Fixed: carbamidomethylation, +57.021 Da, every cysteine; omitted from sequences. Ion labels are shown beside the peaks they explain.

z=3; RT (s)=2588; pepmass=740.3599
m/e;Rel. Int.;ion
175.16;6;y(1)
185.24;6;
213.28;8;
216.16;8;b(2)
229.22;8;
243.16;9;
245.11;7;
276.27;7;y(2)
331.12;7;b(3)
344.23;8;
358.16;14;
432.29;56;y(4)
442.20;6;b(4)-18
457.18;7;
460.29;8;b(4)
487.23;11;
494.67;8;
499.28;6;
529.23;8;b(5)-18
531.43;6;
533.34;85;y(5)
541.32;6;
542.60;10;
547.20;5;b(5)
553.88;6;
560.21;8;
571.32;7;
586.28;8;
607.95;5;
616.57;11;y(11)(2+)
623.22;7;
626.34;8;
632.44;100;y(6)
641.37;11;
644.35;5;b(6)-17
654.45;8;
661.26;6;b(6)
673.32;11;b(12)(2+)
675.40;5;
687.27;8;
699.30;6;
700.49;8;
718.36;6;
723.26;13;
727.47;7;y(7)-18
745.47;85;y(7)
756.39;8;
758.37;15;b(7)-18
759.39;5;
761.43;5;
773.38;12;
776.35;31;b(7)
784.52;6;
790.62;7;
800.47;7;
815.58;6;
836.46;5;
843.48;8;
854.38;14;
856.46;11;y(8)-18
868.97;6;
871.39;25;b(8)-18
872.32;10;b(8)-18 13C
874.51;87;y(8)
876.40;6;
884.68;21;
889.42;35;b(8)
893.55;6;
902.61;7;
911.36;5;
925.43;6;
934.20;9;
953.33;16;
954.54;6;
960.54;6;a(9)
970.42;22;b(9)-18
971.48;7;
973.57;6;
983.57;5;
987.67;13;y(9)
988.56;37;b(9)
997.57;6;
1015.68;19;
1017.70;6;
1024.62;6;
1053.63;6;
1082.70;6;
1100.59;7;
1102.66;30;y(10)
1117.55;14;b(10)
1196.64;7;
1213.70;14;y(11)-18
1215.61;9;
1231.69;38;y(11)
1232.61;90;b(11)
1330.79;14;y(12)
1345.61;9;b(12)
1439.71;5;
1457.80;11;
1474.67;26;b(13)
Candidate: SQDESNDLVEDLEIVTGVTR
Confidence: 0.99
Mass error: -1.0 ppm; Share of listed intensity explained: 65%; Bonds covered: 17 of 19; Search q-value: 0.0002; Observed mass: 2218.058 Da; Order not fixed by the main ion series: S1-Q2, G17-V18

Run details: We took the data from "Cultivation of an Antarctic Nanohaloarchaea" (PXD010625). The sample: run type: fraction series; organism: Candidatus Nanohaloarchaeum antarcticus with Halorubrum lacusprofundi (enrichment co-culture); material: cells (whole cell protein extract); extract: SDS-PAGE gel slice, in-gel trypsin digest; fraction: gel slice 52-95 kDa. Proteins were subjected to digestion with trypsin. Instrument for these spectra: Orbitrap Fusion Lumos. MS2 resolution: low (0.5 m/z tolerance).